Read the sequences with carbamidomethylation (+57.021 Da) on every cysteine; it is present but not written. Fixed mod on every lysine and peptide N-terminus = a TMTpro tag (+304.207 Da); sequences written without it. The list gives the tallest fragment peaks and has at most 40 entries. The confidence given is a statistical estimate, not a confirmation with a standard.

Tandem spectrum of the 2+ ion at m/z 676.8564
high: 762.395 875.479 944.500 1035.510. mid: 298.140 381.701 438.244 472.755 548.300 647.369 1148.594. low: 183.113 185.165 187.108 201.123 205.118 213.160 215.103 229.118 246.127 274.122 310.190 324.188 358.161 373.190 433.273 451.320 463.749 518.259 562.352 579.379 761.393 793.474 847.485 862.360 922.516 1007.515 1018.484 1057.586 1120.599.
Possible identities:
1. QDVDLCLVS (0.99)
Modifications: only the fixed ones
Elemental formula: C51[13C]7H98N12[15N]2O20S
Monoisotopic mass: 1351.6978 Da
Precursor error: +0.3 ppm
Bond coverage: 7 of 8
Source protein: Microtubule-associated protein 1B (Map1b, P14873)
Protein's organism: Mus musculus
Observed mass: 1351.698 Da
Interpreted peaks:
y2+ 205.118
b1+ 433.273
b2+ 548.300
b3+ 647.369
b4+ 762.395
b5+ 875.479
b6+ 1035.510
b7+ 1148.594
y2-H2O+ 187.108
b6-NH3+ 1018.484
a5+ 847.485
a6+ 1007.515
a7+ 1120.599
int. LV-CO 185.165
int. DL-CO 201.123
int. LV 213.160
int. DV 215.103
int. DL 229.118
int. LC-CO 246.127
int. LC 274.122
int. CLV 373.190

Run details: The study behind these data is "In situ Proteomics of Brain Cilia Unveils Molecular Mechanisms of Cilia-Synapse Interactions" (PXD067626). The analysed material came from Mus musculus. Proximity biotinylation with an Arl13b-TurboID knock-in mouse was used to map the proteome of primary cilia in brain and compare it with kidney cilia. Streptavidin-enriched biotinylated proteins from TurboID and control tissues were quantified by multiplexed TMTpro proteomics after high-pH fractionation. Proteins were cut into peptides with trypsin. Ion dissociation was performed by HCD.